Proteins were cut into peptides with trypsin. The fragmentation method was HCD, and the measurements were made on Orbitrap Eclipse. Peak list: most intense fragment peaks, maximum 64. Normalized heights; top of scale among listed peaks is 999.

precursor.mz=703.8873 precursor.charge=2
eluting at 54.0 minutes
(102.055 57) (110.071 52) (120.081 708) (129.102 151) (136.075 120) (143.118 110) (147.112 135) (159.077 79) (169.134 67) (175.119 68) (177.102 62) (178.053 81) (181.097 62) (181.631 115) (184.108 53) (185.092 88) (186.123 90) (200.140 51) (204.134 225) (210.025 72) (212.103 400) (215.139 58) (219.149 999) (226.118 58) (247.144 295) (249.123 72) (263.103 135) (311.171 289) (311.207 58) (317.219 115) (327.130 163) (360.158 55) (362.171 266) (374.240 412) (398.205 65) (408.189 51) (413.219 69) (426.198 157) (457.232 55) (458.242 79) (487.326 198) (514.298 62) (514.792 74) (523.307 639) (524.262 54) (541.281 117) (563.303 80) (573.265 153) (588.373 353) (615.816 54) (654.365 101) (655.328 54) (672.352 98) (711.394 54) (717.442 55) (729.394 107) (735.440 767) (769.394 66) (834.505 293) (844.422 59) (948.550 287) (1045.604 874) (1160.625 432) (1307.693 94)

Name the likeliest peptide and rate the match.
VFDPNVFTIGLGK
How sure: confident, 99%
Lower-ranked matches: none found

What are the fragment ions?
219.149,a2
1045.604,y10
735.440,y7
120.081,immonium F
523.307,y10(2+)
1160.625,y11
374.240,y4
212.103,int PN
588.373,y6
247.144,b2
834.505,y8
311.171,int PNV
948.550,y9
362.171,b3
204.134,y2
487.326,y5
327.130,int DPN
426.198,int DPNV
573.265,b5
129.102,y1-H2O
263.103,int FD
147.112,y1
317.219,y3
1307.693,y12
186.123,y2-H2O
458.242,int PNVF
514.792,y10-NH3(2+)
249.123,int FT
514.298,y10-H2O(2+)
215.139,int TI
360.158,int FDP
184.108,int PN-CO